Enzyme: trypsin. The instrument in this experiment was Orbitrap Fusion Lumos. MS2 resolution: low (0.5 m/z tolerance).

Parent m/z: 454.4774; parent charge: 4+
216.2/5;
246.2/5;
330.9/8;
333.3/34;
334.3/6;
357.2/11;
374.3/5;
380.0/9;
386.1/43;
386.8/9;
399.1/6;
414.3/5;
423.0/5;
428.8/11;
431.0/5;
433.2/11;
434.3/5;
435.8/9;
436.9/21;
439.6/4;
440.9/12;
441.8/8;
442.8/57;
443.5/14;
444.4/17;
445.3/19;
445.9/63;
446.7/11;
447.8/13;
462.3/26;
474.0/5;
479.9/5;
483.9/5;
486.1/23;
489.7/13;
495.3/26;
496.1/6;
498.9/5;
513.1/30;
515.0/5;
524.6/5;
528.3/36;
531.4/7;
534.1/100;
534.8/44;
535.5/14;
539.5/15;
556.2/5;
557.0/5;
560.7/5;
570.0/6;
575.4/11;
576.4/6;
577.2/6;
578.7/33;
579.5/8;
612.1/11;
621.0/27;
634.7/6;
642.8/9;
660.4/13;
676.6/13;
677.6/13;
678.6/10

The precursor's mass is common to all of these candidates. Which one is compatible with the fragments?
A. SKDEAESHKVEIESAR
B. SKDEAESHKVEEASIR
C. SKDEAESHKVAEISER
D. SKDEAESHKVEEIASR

Option A, SKDEAESHKVEIESAR.

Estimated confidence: near certain
Annotated peaks: 216.2 [b2] | 246.2 [y2] | 333.3 [y3] | 386.1 [y10+++] | 442.8 [b8++] | 462.3 [y4] | 531.4 [b5] | 534.1 [y14+++] | 534.8 [y9++] | 575.4 [y5] | 578.7 [y10++] | 621.0 [b11++] | 642.8 [y11++] | 660.4 [b6] | 677.6 [b12++]